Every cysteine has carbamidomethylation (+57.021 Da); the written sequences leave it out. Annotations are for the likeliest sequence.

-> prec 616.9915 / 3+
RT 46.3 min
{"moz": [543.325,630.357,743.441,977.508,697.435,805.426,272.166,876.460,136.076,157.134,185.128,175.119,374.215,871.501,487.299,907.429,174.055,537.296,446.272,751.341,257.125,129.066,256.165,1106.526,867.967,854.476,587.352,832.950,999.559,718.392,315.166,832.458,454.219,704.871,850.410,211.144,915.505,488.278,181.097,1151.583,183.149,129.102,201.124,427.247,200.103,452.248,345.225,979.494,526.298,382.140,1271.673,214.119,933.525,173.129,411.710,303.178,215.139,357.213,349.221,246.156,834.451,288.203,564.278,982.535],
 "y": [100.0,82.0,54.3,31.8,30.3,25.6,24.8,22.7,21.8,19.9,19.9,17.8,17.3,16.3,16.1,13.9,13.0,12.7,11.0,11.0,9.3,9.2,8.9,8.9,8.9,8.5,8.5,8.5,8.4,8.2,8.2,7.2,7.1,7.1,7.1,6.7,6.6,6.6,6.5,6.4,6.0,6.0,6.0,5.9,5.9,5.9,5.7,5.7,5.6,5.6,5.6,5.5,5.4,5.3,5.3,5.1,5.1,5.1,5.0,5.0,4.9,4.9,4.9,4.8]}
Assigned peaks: y1 +R = 175.119, y2 +A = 246.156, y3 +V = 345.225, y4 +T = 446.272, y5 +P = 543.325, y5++ = 272.166, y6 +S = 630.357, y7 +L = 743.441, y8 +Q = 871.501, y10 +GA = 999.559, b2 +LA = 185.128, b6 = 751.341, b7 +V = 850.410, b8 +G = 907.429, b10 +AQ = 1106.526, y5-NH3 = 526.298, y8-NH3 = 854.476, y8-H2O++ = 427.247, y10-NH3 = 982.535, a2 = 157.134, internal GA = 129.066, internal LS-CO = 173.129, internal AQ = 200.103, internal LS = 201.124, internal GVG = 214.119, internal GAQ = 257.125, internal YW(diox) = 382.140, imm. Y = 136.076
Sequences that fit:
#1 LAYW(diox)QGVGAQLSPTVAR	85%
Calculated mass: 1847.9530 Da | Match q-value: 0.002 | Source protein: Small ribosomal subunit protein bS16 (rpsP, Q0KD81) | Location: 57-73 | Species: Cupriavidus necator | Observed mass: 1847.953 Da | Stretches of unproven order: L1-A2, Y3-G6

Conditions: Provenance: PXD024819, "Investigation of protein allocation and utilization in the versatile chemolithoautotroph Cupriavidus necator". The sample is from Cupriavidus necator H16. Recorded for this sample: strain: H16 (DSM 428); genome: GCA_000009285.2; material: whole cells; setting: chemostat steady state; medium: minimal medium, ammonium limitation (fructose carbon source); dilution rate: 0.20 per hour. The digesting enzyme was trypsin. The instrument was Q Exactive HF, and the fragmentation method was HCD.